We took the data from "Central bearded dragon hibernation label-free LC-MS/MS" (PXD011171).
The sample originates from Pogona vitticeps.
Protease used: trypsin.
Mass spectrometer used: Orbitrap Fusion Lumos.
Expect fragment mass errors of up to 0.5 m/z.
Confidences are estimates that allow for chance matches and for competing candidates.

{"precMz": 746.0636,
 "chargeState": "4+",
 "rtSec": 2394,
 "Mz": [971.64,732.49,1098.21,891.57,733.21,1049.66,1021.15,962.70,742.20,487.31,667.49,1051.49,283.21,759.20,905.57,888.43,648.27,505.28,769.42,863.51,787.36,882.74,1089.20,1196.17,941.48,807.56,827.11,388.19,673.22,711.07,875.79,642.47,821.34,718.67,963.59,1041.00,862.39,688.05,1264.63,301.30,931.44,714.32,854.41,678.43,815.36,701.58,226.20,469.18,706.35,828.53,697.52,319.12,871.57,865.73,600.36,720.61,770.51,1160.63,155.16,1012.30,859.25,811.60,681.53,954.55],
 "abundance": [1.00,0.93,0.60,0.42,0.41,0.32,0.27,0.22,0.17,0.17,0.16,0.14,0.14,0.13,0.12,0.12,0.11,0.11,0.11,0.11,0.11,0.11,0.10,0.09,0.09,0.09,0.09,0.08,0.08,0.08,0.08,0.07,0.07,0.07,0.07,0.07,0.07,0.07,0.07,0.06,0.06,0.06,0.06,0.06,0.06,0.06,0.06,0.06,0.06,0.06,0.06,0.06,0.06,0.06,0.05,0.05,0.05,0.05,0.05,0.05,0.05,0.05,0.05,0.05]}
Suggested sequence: C[+57.0215]SASVPANPGVC[+57.0215]GNC[+57.0215]GENVYQC[+57.0215]HKC[+57.0215]R, 0.99
Formula: C117H185N41O41S5 | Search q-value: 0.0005
Peak identities:
  319.12 b3+
  388.19 b4-H2O+
  487.31 b5-H2O+
  505.28 b5+
  600.36 y4+
  648.27 y15+++
  673.22 b7+
  697.52 y10++
  732.49 y18+++
  769.42 b8-H2O+
  770.51 b8-H2O+ 13C
  787.36 b8+
  888.43 y6+
  891.57 y14++
  941.48 b10+
  971.64 y15++
  1021.15 y16++
  1049.66 y17++
  1051.49 y7+
  1089.20 y18-H2O++
  1098.21 y18++
  1264.63 y9+